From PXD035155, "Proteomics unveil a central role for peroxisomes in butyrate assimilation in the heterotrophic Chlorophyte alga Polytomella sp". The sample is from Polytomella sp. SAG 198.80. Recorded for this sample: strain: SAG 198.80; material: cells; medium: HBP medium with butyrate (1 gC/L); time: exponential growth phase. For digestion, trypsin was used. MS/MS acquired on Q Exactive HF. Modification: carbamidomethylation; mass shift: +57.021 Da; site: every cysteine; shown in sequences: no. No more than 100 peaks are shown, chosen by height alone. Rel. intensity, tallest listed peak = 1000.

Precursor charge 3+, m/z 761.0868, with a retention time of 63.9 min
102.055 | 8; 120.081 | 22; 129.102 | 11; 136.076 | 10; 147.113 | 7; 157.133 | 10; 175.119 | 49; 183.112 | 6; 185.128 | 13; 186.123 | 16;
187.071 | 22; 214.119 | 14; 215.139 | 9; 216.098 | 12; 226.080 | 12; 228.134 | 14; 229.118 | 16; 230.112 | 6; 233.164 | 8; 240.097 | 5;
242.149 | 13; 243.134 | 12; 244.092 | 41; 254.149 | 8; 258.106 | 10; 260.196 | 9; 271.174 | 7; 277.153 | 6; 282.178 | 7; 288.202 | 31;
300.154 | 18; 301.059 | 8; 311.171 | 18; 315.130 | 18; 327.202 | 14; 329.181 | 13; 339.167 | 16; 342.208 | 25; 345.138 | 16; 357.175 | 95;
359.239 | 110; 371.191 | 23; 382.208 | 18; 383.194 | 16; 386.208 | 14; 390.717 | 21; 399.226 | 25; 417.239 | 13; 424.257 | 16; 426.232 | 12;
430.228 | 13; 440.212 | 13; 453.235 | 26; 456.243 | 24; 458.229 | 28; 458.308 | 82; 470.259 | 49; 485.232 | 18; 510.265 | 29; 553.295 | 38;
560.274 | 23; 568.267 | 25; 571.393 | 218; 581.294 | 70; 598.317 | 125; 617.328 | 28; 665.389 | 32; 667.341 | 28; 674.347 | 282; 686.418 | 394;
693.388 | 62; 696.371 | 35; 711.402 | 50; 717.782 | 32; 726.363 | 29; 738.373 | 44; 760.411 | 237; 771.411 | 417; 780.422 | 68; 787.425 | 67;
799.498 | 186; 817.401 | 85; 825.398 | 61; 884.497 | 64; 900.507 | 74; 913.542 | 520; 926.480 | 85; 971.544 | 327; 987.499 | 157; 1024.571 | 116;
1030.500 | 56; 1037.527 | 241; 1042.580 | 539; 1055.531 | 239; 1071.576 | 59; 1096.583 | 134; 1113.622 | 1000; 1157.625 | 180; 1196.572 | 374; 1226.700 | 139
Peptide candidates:
* QDLIGALSAGEIAENLDLVAIR | 99%
PTMs: none
Intensity explained: 61%
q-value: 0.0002
Source protein: ADP-ribosylation factor-like protein 3 (PPAR00522_LOCUS6771, A0A7S0YB38)
Measured neutral mass: 2280.239 Da
Peak assignments: y10 at 1113.622 | y9 at 1042.580 | y8 at 913.542 | y6 at 686.418 | b11-H2O at 1037.527 | b11 at 1055.531 | y5 at 571.393 | y7 at 799.498 | y11 at 1226.700 | y10-NH3 at 1096.583 | b6 at 598.317 | y9-H2O at 1024.571 | y3 at 359.239 | b3 at 357.175 | b10 at 926.480 | y4 at 458.308 | b6-NH3 at 581.294 | b8-H2O at 780.422 | b7-H2O at 693.388 | b7 at 711.402 | y1 at 175.119 | b4 at 470.259 | b2 at 244.092 | y2 at 288.202 | b4-NH3 at 453.235 | DLIG internal at 399.226 | y3-NH3 at 342.208 | NLDL internal at 456.243 | AGEI internal at 371.191 | GE internal at 187.071 | AEN internal at 315.130 | GEI internal at 300.154 | SAGE internal at 345.138 | b3-H2O at 339.167 | DL internal at 229.118 | NL internal at 228.134 | AL internal at 185.128 | a3 at 329.181 | IGA internal at 242.149 | a2 at 216.098 | b2-H2O at 226.080 | EI internal at 243.134 | AGE internal at 258.106 | AL-CO internal at 157.133 | EI-CO internal at 215.139 | imm. E at 102.055 | y2-NH3 at 271.174 | AGE-H2O internal at 240.097